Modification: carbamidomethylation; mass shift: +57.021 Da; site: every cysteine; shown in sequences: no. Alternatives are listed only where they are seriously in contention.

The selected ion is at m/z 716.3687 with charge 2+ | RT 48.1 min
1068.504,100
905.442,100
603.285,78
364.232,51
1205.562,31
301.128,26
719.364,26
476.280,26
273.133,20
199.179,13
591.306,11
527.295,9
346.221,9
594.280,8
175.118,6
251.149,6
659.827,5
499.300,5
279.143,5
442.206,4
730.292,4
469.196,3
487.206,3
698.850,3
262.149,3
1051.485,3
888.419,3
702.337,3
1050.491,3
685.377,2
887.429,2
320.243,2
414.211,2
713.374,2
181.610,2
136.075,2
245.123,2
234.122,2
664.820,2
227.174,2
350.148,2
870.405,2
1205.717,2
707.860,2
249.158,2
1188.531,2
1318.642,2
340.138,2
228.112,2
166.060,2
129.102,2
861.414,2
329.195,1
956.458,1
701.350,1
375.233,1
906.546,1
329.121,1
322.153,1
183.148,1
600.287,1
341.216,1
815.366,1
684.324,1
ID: LIHYWQDTLSR
Match probability: 0.99
Modified residues: none | Elemental formula: C66H98N18O18 | Mass error: -5.4 ppm | Backbone bonds with an ion: 10 of 10 | Stretches of unproven order: none
Assignments: y1 175.118; y2 262.149; y3 375.233; y4 476.280; y5 591.306; y6 719.364; y7 905.442; y8 1068.504; y9 1205.562; y9^2 603.285; y10 1318.642; y10^2 659.827; b2 227.174; b3 364.232; b4 527.295; b5 713.374; b7 956.458; y2-NH3 245.123; y6-H2O 701.350; y6-NH3 702.337; y7-H2O 887.429; y7-NH3 888.419; y8-H2O 1050.491; y8-NH3 1051.485; y9-NH3 1188.531; y9-H2O^2 594.280; b3-H2O 346.221; a2 199.179; a4 499.300; a5 685.377; precursor-NH3^2 707.860; internal IH 251.149; internal HY-CO 273.133; internal HY 301.128; internal YW-CO 322.153; internal YW 350.148; internal IHY 414.211; internal HYW 487.206; internal IHYW 600.287; Imm-Y 136.075

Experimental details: The sample was digested using trypsin. Peptides were fragmented with HCD and the spectra were recorded on Orbitrap Fusion Lumos.